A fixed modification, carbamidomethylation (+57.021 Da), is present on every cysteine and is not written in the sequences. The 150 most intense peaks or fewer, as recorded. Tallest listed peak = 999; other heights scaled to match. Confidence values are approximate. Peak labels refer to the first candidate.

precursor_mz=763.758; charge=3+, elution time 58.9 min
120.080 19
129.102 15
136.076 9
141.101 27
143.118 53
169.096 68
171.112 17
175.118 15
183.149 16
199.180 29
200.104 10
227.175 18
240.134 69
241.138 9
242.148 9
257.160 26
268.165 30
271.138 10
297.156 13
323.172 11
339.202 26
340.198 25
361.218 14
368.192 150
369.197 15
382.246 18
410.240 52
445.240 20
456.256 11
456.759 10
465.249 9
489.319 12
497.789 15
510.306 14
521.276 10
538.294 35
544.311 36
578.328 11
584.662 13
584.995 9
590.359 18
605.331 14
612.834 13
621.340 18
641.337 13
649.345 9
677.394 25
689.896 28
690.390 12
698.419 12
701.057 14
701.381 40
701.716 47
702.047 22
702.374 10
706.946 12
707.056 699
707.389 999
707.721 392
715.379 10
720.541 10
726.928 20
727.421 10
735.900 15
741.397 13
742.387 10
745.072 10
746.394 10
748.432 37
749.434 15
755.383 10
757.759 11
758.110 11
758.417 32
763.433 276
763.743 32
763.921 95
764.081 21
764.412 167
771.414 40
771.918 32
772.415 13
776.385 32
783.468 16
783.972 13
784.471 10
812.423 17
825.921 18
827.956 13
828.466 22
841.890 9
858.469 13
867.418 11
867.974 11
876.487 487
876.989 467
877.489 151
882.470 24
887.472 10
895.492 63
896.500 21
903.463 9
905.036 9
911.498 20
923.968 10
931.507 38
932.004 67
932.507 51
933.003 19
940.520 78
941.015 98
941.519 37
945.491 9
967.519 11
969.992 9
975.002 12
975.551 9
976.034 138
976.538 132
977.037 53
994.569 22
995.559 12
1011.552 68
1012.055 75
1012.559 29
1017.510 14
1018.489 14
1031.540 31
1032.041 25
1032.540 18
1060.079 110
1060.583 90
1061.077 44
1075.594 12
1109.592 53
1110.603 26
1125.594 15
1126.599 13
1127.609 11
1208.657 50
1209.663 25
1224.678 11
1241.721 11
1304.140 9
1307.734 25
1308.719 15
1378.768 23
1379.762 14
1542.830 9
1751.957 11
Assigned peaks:
120.08  imm. F
136.08  imm. Y
143.12  a2
171.11  b2
175.12  y1
240.13  int PAA
241.14  int PAA iso1
257.16  y2-NH3
268.17  b3
271.14  int AAQ
297.16  int AQP
339.20  b4
361.22  y3
368.19  int PAAQ
369.20  int PAAQ iso1
382.25  a5
410.24  b5
445.24  int PLYA
489.32  y4
497.79  y9++
510.31  a6
521.28  b6-NH3
538.29  b6
544.31  int PLYAV
578.33  int PAAQPL
590.36  y5
677.39  y6
689.90  y13++
707.06  y20+++
707.39  y20+++ iso1
707.72  y20+++ iso2
748.43  b8
749.43  b8 iso1
757.76  prec-H2O+++
771.41  y14++
771.92  y14++ iso1
772.42  y14++ iso2
827.96  y15++
828.47  y15++ iso1
867.97  y16-NH3++
876.49  y16++
876.99  y16++ iso1
877.49  y16++ iso2
895.49  y8
896.50  y8 iso1
911.50  b9
931.51  y17-H2O++
932.00  y17-NH3++
932.51  y17-NH3++ iso1
933.00  y17-NH3++ iso2
940.52  y17++
941.02  y17++ iso1
941.52  y17++ iso2
967.52  y18-NH3++
976.03  y18++
976.54  y18++ iso1
977.04  y18++ iso2
994.57  y9
1011.55  y19++
1012.06  y19++ iso1
1012.56  y19++ iso2
1060.08  y20++
1060.58  y20++ iso1
1061.08  y20++ iso2
1109.59  y10
1110.60  y10 iso1
1208.66  y11
1209.66  y11 iso1
1307.73  y12
1378.77  y13
1379.76  y13 iso1
1751.96  y16
Putative IDs:
- GLPAAQPLYAVVDVFASTKSVR (0.99)
PTMs: none
Measured neutral mass: 2288.252 Da
Stretches of unproven order: G1-L2, F15-A16, S20-V21

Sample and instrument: The sample: run type: standard. Fragmentation | HCD. Source: synthetic peptides.